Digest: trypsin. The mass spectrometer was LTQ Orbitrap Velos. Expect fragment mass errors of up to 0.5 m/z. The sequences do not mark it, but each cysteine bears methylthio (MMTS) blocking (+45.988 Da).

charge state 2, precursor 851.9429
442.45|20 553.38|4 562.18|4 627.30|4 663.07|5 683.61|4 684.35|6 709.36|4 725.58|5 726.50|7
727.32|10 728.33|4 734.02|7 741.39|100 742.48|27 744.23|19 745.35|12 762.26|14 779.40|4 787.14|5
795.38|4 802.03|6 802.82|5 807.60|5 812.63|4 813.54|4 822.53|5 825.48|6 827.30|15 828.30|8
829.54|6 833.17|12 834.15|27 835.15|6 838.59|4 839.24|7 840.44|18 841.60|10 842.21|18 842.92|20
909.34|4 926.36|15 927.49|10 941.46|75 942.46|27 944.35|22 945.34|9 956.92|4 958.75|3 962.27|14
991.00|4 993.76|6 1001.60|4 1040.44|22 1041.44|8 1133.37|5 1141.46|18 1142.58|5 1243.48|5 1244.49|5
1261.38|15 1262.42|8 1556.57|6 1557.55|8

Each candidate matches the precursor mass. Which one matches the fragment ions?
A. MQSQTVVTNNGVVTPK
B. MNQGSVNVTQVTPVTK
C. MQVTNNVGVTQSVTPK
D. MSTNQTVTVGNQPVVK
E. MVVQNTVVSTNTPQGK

Best fit: D

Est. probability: 0.99
What each peak is: 741.39 [y7], 941.46 [y9], 742.48 [y7 M+1], 942.46 [y9 M+1], 944.35 [b9-H2O], 1040.44 [y10], 442.45 [y4], 842.92 [prec-H2O^2], 744.23 [b7-H2O], 840.44 [y8], 1141.46 [y11], 1261.38 [b12], 962.27 [b9], 762.26 [b7], 841.60 [y8 M+1], 1041.44 [y10 M+1], 1262.42 [b12 M+1], 1557.55 [b15 M+1], 1556.57 [b15], 684.35 [y6], 1244.49 [b12-NH3], 1133.37 [b11], 1142.58 [y11 M+1], 663.07 [b6], 1243.48 [b12-H2O], 553.38 [y5-NH3], 562.18 [b5]